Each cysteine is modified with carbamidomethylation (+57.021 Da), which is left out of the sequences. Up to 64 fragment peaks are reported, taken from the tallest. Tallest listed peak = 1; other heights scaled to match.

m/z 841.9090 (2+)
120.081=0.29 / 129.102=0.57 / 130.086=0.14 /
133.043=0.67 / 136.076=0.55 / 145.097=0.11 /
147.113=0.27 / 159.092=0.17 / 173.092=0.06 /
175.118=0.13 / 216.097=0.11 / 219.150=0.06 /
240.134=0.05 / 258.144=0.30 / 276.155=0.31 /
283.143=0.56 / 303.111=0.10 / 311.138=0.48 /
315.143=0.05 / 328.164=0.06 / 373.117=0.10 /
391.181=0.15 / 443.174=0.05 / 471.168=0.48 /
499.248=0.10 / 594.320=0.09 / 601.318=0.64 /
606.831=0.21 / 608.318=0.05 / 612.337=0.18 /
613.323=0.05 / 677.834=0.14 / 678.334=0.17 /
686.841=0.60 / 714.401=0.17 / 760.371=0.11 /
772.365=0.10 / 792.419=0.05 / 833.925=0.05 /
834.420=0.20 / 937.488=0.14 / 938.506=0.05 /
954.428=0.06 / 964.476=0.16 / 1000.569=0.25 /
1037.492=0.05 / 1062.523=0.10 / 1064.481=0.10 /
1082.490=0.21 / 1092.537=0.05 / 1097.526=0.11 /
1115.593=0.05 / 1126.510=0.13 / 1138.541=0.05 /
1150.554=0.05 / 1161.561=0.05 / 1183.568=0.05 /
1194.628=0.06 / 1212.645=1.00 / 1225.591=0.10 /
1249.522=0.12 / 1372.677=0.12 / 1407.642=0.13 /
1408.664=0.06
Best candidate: YFCPDGTKLPIDEK
P(correct): 99%
Mass error: +0.8 ppm; Matched intensity: 75%; Observed mass: 1681.803 Da; Order not shown by the fragments: G6-K8, P10-I11
Explained peaks:
120.081	immonium F
129.102	y1-H2O+
130.086	y1-NH3+
133.043	immonium C(cam)
136.076	immonium Y
147.113	y1+
258.144	y2-H2O+
276.155	y2+
283.143	a2+
311.138	b2+
373.117	int(CPD)
391.181	y3+
443.174	a3+
471.168	b3+
499.248	int(PDGTK)
601.318	y5+
606.831	y11++
612.337	int(PDGTKL)
677.834	y12-H2O++
678.334	y12-NH3++
686.841	y12++
714.401	y6+
760.371	y13++
1000.569	y9+
1064.481	b9-H2O+
1082.490	b9+
1115.593	y10+
1194.628	y11-H2O+
1212.645	y11+
1372.677	y12+

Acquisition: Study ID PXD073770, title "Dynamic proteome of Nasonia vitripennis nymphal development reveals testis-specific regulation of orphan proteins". Sample origin: Nasonia vitripennis. Protease: trypsin. Instrument for these spectra: Q Exactive HF.